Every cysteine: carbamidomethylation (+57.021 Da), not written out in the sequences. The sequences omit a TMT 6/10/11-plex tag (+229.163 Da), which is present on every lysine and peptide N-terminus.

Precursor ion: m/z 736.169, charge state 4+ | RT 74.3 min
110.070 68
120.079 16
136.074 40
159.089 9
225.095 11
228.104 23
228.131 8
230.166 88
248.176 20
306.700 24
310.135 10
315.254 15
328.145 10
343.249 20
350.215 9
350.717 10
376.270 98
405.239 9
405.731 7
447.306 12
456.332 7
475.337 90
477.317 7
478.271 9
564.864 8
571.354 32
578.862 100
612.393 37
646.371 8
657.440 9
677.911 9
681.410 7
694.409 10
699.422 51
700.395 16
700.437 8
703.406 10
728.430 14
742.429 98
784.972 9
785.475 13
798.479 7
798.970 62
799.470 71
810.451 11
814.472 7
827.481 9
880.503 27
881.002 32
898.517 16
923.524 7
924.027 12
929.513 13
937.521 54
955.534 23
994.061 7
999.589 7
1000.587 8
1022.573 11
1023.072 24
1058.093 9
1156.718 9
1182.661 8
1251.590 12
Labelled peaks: 376.270 -> y1 +K, 475.337 -> y2 +V, 612.393 -> y3 +H, 306.700 -> y3(2+), 699.422 -> y4 +S, 350.215 -> y4(2+), 827.481 -> y5 +Q, 898.517 -> y6 +A, 955.534 -> y7 +G, 478.271 -> y7(2+), 1182.661 -> y9 +NL, 343.249 -> b1 +I, 456.332 -> b2 +I, 571.354 -> b3 +N(+0.98), 700.395 -> b4 +E, 799.470 -> b5 +V, 1156.718 -> b6 +K, 578.862 -> b6(2+), 677.911 -> b8(2+) +PT, 742.429 -> b9(2+) +E, 798.970 -> b10(2+) +I, 880.503 -> b11(2+) +Y, 937.521 -> b12(2+) +N, 994.061 -> b13(2+) +L, 1022.573 -> b14(2+) +G, 1058.093 -> b15(2+) +A, 681.410 -> y4-H2O, 810.451 -> y5-NH3, 405.239 -> y5-H2O(2+), 405.731 -> y5-NH3(2+), 315.254 -> a1, 225.095 -> internal-SH, 228.131 -> internal-NL, 310.135 -> internal-PTE-H2O, 328.145 -> internal-PTE, 110.070 -> imm(H), 136.074 -> imm(Y), 230.166 -> whole tag, 881.002 -> b11(2+) isotope, 1023.072 -> b14(2+) isotope
Peptide call: IIN(+0.98)EVKPTEIYNLGAQSHVK, near certain
Calculated monoisotopic mass: 2940.6893 Da
Share of listed intensity explained: 83%
Cleavages seen: 18 of 19
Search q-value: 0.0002
Protein: GDP-mannose 4,6 dehydratase (Gmds, Q8K0C9)
Residues: 96-115
Precursor neutral mass: 2940.647 Da
Order taken from the database: P7-T8

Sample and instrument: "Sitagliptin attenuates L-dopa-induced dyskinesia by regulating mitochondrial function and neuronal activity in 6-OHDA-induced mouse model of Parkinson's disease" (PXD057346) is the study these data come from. The sample was prepared from Mus musculus. Proteins were cut into peptides with trypsin. MS instrument: Orbitrap Exploris 240 | fragmentation: HCD.